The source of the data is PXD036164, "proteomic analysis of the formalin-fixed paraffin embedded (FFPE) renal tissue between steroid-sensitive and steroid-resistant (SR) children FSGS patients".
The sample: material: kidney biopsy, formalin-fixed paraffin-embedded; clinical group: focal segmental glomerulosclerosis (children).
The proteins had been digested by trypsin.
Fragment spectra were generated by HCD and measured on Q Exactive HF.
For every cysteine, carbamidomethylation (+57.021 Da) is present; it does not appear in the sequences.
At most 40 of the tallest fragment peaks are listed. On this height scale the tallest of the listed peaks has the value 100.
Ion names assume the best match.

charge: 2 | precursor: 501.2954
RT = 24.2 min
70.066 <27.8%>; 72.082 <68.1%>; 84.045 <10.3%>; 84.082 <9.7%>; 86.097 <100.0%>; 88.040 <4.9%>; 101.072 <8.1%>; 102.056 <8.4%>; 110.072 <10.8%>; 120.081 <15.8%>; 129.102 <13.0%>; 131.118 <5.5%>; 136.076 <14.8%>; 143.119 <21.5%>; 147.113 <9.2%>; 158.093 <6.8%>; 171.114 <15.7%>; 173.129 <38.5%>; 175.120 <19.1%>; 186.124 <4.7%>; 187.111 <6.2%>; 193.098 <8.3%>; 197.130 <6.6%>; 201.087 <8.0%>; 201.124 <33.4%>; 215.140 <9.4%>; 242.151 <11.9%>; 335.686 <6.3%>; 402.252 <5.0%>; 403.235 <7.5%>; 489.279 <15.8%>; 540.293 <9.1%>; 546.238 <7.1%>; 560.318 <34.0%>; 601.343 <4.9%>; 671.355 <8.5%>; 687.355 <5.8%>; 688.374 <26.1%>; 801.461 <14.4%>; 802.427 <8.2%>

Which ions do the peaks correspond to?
[(84.045, "immonium Q-NH3"), (86.097, "immonium L/I"), (101.072, "immonium Q"), (143.119, "internal GL-CO"), (158.093, "y1-NH3+"), (171.114, "internal GL"), (173.129, "a2+"), (175.120, "y1+"), (201.124, "b2+"), (242.151, "internal LQ"), (335.686, "y7-H2O++"), (402.252, "y4+"), (489.279, "y5+"), (560.318, "y6+"), (671.355, "y7-NH3+"), (688.374, "y7+"), (801.461, "y8+")]

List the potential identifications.
SLLQASGLGR - firm